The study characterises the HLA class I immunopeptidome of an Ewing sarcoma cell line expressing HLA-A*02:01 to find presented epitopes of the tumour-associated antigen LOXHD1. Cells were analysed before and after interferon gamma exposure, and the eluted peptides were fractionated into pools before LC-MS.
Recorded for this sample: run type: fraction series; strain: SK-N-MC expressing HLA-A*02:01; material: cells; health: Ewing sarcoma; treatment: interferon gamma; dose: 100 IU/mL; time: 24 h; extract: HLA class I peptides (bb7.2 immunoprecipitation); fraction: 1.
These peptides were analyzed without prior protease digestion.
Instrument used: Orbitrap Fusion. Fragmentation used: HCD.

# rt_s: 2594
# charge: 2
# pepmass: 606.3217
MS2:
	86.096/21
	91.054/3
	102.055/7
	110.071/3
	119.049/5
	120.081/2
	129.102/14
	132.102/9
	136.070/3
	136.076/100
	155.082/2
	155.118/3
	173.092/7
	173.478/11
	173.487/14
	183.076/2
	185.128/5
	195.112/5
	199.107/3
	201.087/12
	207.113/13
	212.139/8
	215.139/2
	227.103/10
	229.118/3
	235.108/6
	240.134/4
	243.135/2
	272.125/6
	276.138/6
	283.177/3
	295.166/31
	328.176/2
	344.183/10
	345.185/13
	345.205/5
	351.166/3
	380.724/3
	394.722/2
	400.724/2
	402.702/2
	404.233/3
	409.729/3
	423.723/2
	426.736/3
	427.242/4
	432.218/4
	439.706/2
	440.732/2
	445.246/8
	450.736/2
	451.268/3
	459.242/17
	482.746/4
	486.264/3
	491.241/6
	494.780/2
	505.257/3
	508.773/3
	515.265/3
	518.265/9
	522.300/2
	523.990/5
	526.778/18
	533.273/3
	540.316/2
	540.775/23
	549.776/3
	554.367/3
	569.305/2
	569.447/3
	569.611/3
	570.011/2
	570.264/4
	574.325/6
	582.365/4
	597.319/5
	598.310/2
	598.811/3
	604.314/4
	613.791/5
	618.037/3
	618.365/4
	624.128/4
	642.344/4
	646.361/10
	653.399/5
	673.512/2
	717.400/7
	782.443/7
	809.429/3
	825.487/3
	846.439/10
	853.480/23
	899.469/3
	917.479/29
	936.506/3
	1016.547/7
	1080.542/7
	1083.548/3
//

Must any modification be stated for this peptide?
The answer is yes: oxidation on M2.

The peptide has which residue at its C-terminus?
Leucine or isoleucine [L/I].

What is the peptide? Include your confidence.
KM(+15.99)KEIAEAYL
Match probability: 99%

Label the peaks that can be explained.
y1: 132.102
y2: 295.166
y8: 936.506
y9: 1083.548
b2: 276.138
b3: 404.233
b4: 533.273
b5: 646.361
b6: 717.400
b7: 846.439
b7^2: 423.723
b8: 917.479
b8^2: 459.242
b9: 1080.542
b9^2: 540.775
b2-CH4SO: 212.139
b4-H2O: 515.265
b5-CH4SO: 582.365
b6-CH4SO: 653.399
b7-CH4SO: 782.443
b8-CH4SO: 853.480
b8-H2O: 899.469
b9-CH4SO: 1016.547
a5: 618.365
p-CH4SO^2: 574.325
p-H2O^2: 597.319
AE-CO internal: 173.092
AE-H2O internal: 183.076
IA internal: 185.128
AE internal: 201.087
AY-CO internal: 207.113
EI-CO internal: 215.139
AY internal: 235.108
EI internal: 243.135
AEA internal: 272.125
M(+15.99)KEI internal: 518.265
Imm-L/I: 86.096
Imm-E: 102.055
Imm-Y: 136.076

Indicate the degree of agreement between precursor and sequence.
Taking 606.3207 as the calculated m/z, the error equals +1.7 ppm.

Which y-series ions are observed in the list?
y1, y2, y8 and y9.

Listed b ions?
b2, b3, b4, b5, b6, b7, b8 and b9.